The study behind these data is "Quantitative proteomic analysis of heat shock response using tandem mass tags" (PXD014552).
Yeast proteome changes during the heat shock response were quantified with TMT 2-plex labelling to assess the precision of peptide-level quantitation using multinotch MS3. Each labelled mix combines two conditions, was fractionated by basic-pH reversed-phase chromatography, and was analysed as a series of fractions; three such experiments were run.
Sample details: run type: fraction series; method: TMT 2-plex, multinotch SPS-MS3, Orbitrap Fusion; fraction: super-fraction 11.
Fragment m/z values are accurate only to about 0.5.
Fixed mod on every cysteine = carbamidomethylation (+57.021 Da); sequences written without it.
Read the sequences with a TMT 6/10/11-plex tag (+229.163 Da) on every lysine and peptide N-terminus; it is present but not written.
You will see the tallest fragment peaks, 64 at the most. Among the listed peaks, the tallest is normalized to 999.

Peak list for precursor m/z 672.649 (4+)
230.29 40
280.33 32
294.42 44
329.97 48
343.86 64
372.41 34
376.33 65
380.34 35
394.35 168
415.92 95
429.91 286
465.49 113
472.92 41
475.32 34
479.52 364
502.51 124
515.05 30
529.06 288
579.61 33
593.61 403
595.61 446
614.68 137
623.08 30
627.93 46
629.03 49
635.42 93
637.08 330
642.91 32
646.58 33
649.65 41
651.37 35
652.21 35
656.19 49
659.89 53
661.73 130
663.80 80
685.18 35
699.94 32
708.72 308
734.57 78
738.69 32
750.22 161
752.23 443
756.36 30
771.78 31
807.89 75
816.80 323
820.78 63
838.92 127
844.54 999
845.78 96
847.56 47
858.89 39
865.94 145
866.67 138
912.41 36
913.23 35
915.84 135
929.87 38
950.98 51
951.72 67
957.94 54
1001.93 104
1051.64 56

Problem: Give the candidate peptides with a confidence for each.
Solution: KVTAVVESPEGERIVCVK (confidence 0.99)

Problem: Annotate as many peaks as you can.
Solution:
376.33  y1 +K
475.32  y2 +V
635.42  y3 +C
734.57  y4 +V
847.56  y5 +I
502.51  y6^2+ +R
595.61  y8^2+ +GE
659.89  y9^2+ +E
708.72  y10^2+ +P
752.23  y11^2+ +S
816.80  y12^2+ +E
865.94  y13^2+ +V
915.84  y14^2+ +V
950.98  y15^2+ +A
1001.93  y16^2+ +T
394.35  b3^2+ +KVT
429.91  b4^2+ +A
479.52  b5^2+ +V
529.06  b6^2+ +V
593.61  b7^2+ +E
637.08  b8^2+ +S
750.22  b10^2+ +PE
614.68  b13^3+ +GER

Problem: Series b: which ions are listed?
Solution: b3, b4, b5, b6, b7, b8, b10 and b13.

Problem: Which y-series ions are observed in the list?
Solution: y1, y2, y3, y4, y5, y6, y8, y9, y10, y11, y12, y13, y14, y15 and y16.

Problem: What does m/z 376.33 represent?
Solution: It is y1 at m/z 376.33: the last residue (K), charge 1+.

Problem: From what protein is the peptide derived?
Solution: Plasma membrane ATPase 1 (PMA1, P05030), residues 457 to 474; number of other genes with the same peptide: 1.